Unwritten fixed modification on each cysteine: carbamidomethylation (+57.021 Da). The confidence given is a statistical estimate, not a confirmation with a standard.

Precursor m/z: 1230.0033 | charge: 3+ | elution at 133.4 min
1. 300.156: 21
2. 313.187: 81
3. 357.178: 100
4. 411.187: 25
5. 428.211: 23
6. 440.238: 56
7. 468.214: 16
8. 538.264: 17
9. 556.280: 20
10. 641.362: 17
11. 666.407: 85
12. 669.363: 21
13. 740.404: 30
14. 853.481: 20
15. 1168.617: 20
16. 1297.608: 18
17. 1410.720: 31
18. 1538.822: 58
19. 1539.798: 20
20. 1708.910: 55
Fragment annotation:
440.238,y4
666.407,y6
1168.617,y11
1410.720,y13
1538.822,y14
1708.910,y16
313.187,b3
556.280,b5
669.363,b6
740.404,b7
853.481,b8
538.264,b5-H2O
641.362,a6
300.156,int(DIA)
357.178,int(LQD)
Interpretation: AQLQDIAILTGGQVITEEVGLKLENATTDLLGHAR
Confidence: very likely
Alternative assignments: n/a
Mods: none
Precursor mass error: +1.0 ppm
Intensity explained: 86%
Bonds covered: 11 of 34
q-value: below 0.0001
Residues the ladder does not order: A1-L3, Q4-D5, L9-V19, G20-L21, L23-E24, N25-D29, G32-R35

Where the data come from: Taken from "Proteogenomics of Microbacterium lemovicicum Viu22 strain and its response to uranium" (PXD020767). This one is from Microbacterium sp. LEw-1055. Recorded for this sample: strain: Viu22. The digesting enzyme was trypsin. These spectra were measured on Q Exactive HF.